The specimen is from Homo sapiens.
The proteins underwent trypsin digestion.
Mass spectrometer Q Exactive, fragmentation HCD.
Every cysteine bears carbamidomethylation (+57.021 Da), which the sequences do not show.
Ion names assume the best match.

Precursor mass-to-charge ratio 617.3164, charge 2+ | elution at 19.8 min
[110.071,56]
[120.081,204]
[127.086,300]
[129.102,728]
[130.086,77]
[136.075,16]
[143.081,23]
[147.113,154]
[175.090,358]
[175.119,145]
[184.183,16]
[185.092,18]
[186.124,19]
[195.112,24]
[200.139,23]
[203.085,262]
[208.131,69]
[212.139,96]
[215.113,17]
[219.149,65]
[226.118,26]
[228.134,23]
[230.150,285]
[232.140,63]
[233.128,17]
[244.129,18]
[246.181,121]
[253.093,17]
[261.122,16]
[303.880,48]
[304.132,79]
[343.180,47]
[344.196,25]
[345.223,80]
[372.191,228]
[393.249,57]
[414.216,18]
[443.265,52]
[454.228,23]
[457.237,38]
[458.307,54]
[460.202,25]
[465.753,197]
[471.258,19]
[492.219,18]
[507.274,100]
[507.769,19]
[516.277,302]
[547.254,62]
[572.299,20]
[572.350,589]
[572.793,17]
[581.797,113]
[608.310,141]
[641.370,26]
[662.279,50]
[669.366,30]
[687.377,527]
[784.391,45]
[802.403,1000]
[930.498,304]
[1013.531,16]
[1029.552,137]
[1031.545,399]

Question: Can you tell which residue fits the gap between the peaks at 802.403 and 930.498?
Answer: With a residue mass of 128.095, lysine (K) matches the gap of 128.095.

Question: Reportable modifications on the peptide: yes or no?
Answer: Yes: deamidation on N6.

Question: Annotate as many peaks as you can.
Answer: 175.09 a2 | 175.12 y1 | 200.14 internal-NL-CO | 203.09 b2 | 212.14 internal-TK-H2O | 215.11 y2-NH3 | 228.13 internal-NL | 230.15 internal-TK | 232.14 y2 | 244.13 internal-KD | 304.13 b3 | 344.20 y6++ | 345.22 y3 | 414.22 b4-H2O | 457.24 y8-NH3++ | 458.31 y4 | 460.20 internal-TKDN[+0.9840] | 465.75 y8++ | 507.27 y9-H2O++ | 516.28 y9++ | 547.25 b5 | 572.35 y5 | 572.79 y10-H2O++ | 581.80 y10++ | 608.31 prec-H2O++ | 662.28 b6 | 687.38 y6 | 784.39 y7-H2O | 802.40 y7 | 930.50 y8 | 1013.53 y9-H2O | 1031.55 y9

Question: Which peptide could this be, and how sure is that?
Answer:
1. AMTKDN[+0.9840]NLLGR	0.99